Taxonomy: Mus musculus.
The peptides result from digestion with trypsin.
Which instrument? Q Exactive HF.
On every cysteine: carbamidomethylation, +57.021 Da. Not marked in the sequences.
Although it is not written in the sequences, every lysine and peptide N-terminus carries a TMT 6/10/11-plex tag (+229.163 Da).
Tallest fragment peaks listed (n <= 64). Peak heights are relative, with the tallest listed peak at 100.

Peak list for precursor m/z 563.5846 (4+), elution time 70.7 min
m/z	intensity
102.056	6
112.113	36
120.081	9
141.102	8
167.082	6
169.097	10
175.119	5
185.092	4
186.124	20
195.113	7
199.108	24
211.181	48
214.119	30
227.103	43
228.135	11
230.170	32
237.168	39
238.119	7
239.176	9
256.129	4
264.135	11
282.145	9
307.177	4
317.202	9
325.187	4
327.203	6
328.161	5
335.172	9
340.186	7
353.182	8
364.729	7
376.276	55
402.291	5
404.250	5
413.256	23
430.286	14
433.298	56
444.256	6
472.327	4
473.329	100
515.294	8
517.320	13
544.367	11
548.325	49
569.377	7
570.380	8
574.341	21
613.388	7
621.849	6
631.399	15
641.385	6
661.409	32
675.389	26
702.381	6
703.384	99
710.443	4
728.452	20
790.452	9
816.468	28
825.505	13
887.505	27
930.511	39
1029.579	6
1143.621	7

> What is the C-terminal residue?
Lysine, symbol K.

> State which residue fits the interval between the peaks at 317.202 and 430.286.
A residue mass of 113.084, that of leucine or isoleucine (L/I), matches the observed gap of 113.084.

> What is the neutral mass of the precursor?
By the relation M = (m/z − 1.00728) × 4, M is 2250.309 Da.

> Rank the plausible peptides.
1) SISGEINVNVIAPPSAPK: 99%

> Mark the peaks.
y1: 376.276
y2: 473.329
y2++: 237.168
y3: 544.367
y4: 631.399
y5: 728.452
y5++: 364.729
y6: 825.505
y6++: 413.256
y11++: 661.409
b1: 317.202
b2: 430.286
b3: 517.320
b4: 574.341
b5: 703.384
b6: 816.468
b7: 930.511
b8: 1029.579
b9: 1143.621
y4-H2O: 613.388
y5-H2O: 710.443
y6-H2O++: 404.250
a2: 402.291
a5: 675.389
internal-AP-CO: 141.102
internal-PS-H2O: 167.082
internal-AP: 169.097
internal-PS: 185.092
internal-NV-CO: 186.124
internal-PP: 195.113
internal-NV: 214.119
internal-IN: 228.135
internal-PSA-H2O: 238.119
internal-PSA: 256.129
internal-PPS-H2O: 264.135
internal-PPS: 282.145
internal-INV: 327.203
internal-NVN: 328.161
internal-APPS: 353.182
immonium E: 102.056
cleaved tag: 230.170

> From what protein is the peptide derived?
Titin (Ttn, A2ASS6), residues 15264 to 15281.

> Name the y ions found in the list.
y1, y2, y3, y4, y5, y6 and y11.

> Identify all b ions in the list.
b1, b2, b3, b4, b5, b6, b7, b8 and b9.

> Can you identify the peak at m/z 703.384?
Peak m/z 703.384 -> b5: the first 5 residues (SISGE), charge 1+.